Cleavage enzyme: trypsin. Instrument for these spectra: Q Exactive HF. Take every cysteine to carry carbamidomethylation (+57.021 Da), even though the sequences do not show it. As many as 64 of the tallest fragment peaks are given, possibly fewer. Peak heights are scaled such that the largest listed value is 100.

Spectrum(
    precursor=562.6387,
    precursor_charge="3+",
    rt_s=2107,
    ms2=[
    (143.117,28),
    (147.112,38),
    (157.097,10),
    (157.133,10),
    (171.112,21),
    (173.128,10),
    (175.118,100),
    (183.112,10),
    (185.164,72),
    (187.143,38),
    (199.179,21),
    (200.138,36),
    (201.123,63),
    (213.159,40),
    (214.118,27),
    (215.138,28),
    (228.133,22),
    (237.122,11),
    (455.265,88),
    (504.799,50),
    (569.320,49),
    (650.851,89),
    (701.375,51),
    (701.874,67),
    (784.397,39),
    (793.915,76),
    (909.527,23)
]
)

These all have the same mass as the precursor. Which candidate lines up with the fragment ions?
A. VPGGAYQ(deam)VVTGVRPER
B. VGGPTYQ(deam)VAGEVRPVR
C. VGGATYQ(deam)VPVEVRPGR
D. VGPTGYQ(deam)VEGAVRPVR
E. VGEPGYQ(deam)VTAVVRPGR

C, i.e. VGGATYQ(deam)VPVEVRPGR. Per candidate, the matched b and y ions number 2 for A, 4 for B, 10 for C, 3 for D and 3 for E.

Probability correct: 0.99
Fragment assignments: 157.097 b2, 175.118 y1, 214.118 b3, 455.265 y8^2, 504.799 y9^2, 569.320 y10^2, 650.851 y11^2, 701.375 y12^2, 701.874 y12^2 iso1, 793.915 y15^2, 909.527 y8